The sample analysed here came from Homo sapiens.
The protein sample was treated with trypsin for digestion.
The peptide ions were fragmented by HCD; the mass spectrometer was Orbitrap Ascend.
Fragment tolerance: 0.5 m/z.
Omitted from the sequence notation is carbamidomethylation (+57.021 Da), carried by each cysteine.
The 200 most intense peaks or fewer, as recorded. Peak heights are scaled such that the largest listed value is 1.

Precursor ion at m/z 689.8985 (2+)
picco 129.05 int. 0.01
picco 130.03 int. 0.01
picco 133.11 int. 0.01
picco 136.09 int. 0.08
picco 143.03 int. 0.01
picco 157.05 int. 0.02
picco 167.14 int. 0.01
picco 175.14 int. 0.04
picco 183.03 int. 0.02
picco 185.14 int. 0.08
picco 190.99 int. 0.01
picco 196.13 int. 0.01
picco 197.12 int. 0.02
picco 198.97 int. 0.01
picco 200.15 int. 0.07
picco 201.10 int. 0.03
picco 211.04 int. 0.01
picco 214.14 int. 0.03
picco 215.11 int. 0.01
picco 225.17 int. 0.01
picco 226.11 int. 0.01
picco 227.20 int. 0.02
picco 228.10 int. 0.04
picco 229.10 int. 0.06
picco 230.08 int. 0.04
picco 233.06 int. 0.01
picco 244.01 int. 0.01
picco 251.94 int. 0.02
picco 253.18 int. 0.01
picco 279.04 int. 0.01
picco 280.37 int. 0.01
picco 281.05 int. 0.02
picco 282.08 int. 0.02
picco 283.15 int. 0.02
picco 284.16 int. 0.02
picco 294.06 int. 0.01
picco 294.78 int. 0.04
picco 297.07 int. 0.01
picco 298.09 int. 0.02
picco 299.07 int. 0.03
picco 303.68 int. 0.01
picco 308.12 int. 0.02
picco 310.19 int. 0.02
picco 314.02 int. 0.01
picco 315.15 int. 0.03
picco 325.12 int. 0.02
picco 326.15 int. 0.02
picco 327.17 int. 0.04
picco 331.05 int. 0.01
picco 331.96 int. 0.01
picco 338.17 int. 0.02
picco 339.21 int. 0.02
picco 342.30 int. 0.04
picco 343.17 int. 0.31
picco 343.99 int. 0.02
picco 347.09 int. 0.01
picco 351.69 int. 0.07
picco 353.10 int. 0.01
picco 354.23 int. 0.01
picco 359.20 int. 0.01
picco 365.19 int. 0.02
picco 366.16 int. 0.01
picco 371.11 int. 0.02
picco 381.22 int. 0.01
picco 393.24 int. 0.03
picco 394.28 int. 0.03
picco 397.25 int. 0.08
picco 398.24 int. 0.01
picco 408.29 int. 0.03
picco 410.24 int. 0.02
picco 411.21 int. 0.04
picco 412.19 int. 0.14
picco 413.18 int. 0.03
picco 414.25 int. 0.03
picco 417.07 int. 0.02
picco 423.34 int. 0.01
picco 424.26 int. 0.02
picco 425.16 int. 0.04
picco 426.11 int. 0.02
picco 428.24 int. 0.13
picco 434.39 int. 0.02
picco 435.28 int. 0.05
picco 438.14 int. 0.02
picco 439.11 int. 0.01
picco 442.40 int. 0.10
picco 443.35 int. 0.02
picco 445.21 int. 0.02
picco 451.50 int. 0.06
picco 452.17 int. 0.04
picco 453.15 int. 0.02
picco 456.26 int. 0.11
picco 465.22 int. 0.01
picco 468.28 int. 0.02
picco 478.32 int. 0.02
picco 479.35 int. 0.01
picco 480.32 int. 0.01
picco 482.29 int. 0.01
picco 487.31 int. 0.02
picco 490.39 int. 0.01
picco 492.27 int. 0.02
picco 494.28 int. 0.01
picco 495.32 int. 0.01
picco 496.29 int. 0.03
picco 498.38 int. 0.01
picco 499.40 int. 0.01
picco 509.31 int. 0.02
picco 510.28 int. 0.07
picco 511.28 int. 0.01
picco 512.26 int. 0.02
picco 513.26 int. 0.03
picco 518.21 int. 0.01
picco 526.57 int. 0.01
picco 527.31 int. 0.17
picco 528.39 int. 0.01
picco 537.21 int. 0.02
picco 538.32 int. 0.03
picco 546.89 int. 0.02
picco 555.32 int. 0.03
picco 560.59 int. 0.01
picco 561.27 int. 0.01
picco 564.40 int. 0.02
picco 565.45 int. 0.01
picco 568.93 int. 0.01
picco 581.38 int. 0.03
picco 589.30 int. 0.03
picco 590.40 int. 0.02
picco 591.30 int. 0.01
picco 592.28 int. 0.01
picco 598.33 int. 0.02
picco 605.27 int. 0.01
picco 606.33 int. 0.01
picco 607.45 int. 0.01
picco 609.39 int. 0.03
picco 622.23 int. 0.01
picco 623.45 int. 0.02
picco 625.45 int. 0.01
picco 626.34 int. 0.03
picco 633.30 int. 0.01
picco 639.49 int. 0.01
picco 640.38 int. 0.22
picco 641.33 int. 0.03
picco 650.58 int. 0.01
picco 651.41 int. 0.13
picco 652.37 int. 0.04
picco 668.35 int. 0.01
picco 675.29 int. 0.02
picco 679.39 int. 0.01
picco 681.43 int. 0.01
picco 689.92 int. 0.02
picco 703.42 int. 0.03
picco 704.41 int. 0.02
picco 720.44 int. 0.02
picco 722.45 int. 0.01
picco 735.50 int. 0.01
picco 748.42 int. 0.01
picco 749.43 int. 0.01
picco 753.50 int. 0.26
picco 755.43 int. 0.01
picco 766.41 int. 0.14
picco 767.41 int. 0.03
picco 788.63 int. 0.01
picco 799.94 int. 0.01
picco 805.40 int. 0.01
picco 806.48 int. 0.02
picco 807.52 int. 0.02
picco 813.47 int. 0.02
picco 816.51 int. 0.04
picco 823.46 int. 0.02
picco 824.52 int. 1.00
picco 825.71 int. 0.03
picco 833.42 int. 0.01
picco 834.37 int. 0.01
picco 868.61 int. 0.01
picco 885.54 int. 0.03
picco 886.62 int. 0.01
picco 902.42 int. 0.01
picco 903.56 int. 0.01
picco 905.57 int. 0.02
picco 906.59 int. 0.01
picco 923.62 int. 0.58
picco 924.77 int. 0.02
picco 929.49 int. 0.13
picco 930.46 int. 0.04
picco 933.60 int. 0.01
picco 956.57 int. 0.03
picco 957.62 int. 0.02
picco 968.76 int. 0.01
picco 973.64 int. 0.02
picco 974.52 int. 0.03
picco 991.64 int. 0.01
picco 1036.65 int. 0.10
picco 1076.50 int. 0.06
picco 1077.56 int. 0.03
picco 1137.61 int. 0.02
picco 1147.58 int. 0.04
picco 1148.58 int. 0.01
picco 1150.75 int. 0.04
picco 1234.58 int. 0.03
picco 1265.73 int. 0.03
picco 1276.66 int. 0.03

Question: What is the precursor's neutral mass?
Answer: 1377.782 Da = 2 × (m/z − 1.00728).

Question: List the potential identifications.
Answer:
  LDNLVAILDINR(+10)	99%

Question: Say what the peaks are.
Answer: y1 +R(+10) at 185.14 | y3 +IN at 412.19 | y4 +D at 527.31 | y5 +L at 640.38 | y6 +I at 753.50 | y7 +A at 824.52 | y8 +V at 923.62 | y9 +L at 1036.65 | y10 +N at 1150.75 | y11 +D at 1265.73 | b2 +LD at 229.10 | b3 +N at 343.17 | b4 +L at 456.26 | b5 +V at 555.32 | b6 +A at 626.34 | y3-H2O at 394.28 | y5-NH3 at 623.45 | y7-H2O at 806.48 | y7-NH3 at 807.52 | b3-H2O at 325.12 | b5-NH3 at 538.32 | b6-NH3 at 609.39 | a3 at 315.15 | a4 at 428.24 | y3 M+1 at 413.18 | y4 M+1 at 528.39 | y5 M+1 at 641.33 | y7 M+1 at 825.71 | y8 M+1 at 924.77

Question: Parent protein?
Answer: Transketolase (TKT, P29401), residues 175 to 186.

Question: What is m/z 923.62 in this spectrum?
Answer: The peak at m/z 923.62 is assigned to y8, which represents the last 8 residues (VAILDINR), charge 1+.

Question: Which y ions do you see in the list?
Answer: y1, y3, y4, y5, y6, y7, y8, y9, y10 and y11.

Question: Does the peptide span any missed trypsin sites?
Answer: Count: 0.